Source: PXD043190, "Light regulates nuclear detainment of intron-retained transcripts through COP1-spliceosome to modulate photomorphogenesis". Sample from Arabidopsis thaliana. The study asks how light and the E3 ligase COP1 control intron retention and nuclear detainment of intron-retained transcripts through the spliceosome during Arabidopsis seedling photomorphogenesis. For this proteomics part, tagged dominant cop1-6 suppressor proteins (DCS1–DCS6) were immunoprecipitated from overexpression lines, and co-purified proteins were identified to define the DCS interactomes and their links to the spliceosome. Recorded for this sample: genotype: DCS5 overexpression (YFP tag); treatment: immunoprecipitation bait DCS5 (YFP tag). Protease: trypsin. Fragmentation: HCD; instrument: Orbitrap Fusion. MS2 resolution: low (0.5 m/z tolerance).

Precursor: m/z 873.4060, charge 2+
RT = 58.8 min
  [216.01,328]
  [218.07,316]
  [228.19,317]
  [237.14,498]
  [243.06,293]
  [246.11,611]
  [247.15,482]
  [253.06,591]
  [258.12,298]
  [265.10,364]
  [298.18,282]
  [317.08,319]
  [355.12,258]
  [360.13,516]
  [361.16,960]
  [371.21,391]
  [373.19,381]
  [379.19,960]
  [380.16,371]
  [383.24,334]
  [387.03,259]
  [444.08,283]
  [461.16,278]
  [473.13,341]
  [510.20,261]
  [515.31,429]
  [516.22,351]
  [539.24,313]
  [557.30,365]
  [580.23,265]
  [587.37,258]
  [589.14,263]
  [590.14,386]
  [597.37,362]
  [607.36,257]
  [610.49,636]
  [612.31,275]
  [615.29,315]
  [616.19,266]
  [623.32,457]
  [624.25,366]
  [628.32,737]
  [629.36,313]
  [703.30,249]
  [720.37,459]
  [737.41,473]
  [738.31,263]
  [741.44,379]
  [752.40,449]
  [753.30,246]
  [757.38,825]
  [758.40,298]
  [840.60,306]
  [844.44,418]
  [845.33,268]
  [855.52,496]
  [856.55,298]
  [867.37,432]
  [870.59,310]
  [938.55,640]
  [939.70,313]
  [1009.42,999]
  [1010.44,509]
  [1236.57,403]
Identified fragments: 237.14 a2 | 253.06 y2 | 265.10 b2 | 361.16 b3-H2O | 379.19 b3 | 510.20 b4 | 623.32 y5 | 737.41 b6 | 738.31 b6 13C | 741.44 y13++ | 752.40 y6 | 753.30 y6 13C | 867.37 y7 | 938.55 y8 | 939.70 y8 13C | 1009.42 y9 | 1010.44 y9 13C | 1236.57 y11
Putative peptide: YTNMNIAADEKIESF
Estimated probability: 99%
Close rivals: -
Modifications: none; Elemental formula: C76H116N18O27S; Precursor error: -0.2 ppm; Intensity explained: 35%; Backbone bonds with an ion: 9 of 14; Measured neutral mass: 1744.797 Da; Order taken from the database: Y1-T2, N5-I6, K11-E13, S14-F15